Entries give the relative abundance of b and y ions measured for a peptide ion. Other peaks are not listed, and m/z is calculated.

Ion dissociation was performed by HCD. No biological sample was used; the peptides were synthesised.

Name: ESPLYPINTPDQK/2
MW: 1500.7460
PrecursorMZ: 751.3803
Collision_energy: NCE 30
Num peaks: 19
147.113 19 y1
217.082 23 b2
275.171 69 y2
314.135 44 b3
390.198 18 y3
427.219 99 b4
456.743 32 y8^2
487.251 257 y4
538.275 59 y9^2
588.299 62 y5
590.282 73 b5
643.343 76 y11^2
702.342 99 y6
815.426 47 y7
912.479 999 y8
914.462 43 b8
1075.542 213 y9
1188.626 27 y10
1285.679 18 y11

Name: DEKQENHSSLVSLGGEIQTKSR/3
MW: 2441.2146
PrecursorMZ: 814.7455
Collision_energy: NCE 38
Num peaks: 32
175.119 296 y1
245.077 124 b2
262.151 117 y2
366.722 35 y6^2
373.172 26 b3
390.246 104 y3
441.191 104 b7^2
459.754 45 y8^2
484.707 119 b8^2
488.265 107 y9^2
491.294 233 y4
501.230 64 b4
528.223 194 b9^2
544.807 27 y10^2
584.765 100 b10^2
619.352 305 y5
630.273 54 b5
634.299 22 b11^2
732.436 310 y6
744.316 55 b6
861.479 99 y7
881.375 52 b7
918.500 292 y8
968.407 34 b8
975.522 999 y9
1055.439 33 b9
1088.606 198 y10
1168.523 57 b10
1175.638 504 y11
1267.591 24 b11
1274.706 80 y12
1387.790 26 y13

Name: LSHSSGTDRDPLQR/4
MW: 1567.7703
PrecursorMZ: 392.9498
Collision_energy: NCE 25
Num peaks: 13
175.119 60 y1
201.123 23 b2
303.178 214 y2
392.725 92 y6^2
450.238 73 y7^2
456.892 87 y12^3
485.903 999 y13^3
500.762 77 y8^2
528.739 108 b10^2
529.273 162 y9^2
572.789 82 y10^2
577.265 117 b11^2
616.305 393 y11^2

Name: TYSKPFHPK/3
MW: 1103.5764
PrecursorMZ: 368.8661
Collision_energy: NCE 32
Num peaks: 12
147.113 147 y1
244.166 545 y2
265.118 38 b2
313.176 146 y5^2
377.224 55 y6^2
381.224 202 y3
420.740 38 y7^2
502.272 39 y8^2
528.293 95 y4
625.346 999 y5
753.441 55 y6
840.473 71 y7

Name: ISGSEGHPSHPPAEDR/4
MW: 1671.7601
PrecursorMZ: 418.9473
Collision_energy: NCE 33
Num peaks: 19
175.119 295 y1
201.123 110 b2
290.146 96 y2
294.143 212 y5^2
342.669 999 y6^2
411.199 110 y7^2
419.188 194 y3
472.548 171 y13^3
490.226 87 y4
491.555 153 y14^3
503.241 626 y9^2
520.566 418 y15^3
571.771 62 y10^2
587.278 511 y5
600.281 165 y11^2
664.803 113 y12^2
684.331 537 y6
736.829 88 y14^2
1005.475 154 y9